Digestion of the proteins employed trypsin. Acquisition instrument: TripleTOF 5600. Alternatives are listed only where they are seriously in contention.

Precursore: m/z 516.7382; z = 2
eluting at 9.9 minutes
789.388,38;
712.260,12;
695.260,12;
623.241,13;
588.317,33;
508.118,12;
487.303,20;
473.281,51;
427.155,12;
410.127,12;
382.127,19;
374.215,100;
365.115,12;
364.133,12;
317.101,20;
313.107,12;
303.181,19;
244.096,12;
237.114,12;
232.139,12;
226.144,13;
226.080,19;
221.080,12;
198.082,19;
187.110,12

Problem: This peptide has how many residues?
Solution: 10 residues.

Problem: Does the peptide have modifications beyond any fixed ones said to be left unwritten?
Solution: None to report.

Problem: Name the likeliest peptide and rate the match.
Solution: ENSNDVAAGR, 0.99

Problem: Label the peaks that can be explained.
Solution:
- b2-H2O, 226.080
- y2, 232.139
- b2, 244.096
- y3, 303.181
- b3-H2O, 313.107
- y4, 374.215
- b4-H2O, 427.155
- y5, 473.281
- y6, 588.317
- y8, 789.388

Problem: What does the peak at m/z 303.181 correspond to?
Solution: Assignment for m/z 303.181: y3, i.e. the last 3 residues (AGR), charge 1+.

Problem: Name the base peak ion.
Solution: m/z 374.215 corresponds to y4, i.e. the last 4 residues (AAGR), charge 1+.